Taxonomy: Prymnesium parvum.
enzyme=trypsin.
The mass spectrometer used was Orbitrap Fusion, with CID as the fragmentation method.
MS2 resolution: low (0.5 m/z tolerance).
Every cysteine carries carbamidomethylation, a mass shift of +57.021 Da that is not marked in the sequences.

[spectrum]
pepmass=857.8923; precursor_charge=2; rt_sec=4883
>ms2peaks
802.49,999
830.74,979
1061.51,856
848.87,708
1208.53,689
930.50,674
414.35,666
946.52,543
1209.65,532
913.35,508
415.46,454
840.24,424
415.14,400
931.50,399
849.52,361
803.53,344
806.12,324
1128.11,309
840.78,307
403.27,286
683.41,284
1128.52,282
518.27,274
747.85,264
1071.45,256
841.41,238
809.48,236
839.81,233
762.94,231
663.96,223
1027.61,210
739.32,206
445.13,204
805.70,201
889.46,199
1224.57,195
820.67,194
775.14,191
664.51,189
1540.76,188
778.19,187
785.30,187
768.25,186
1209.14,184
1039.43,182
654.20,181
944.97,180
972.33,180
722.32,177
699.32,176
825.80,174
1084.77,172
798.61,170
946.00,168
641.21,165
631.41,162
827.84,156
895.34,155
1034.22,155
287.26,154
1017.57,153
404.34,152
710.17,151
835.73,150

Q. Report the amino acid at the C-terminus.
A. Arginine, R.

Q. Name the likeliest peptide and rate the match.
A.
- GYTGQFMQGNLDEVR - very high

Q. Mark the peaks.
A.
- 403.27: y3+
- 518.27: y4+
- 631.41: y5+
- 654.20: b6+
- 747.85: y13++
- 768.25: b7-NH3+
- 785.30: b7+
- 802.49: y7+
- 803.53: y7+ isotope
- 848.87: p-H2O++
- 895.34: b8-H2O+
- 913.35: b8+
- 930.50: y8+
- 931.50: y8+ isotope
- 1061.51: y9+
- 1208.53: y10+
- 1540.76: b14+

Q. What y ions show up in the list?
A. y3, y4, y5, y7, y8, y9, y10 and y13.

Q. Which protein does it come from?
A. LamG-like jellyroll fold domain-containing protein (AB1Y20_022121, A0AB34JEY6), residues 206 to 220.

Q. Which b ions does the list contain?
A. b6, b7, b8 and b14.

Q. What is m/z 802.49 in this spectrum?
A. The peak at m/z 802.49 is assigned to y7+, which represents the last 7 residues (GNLDEVR), charge 1+.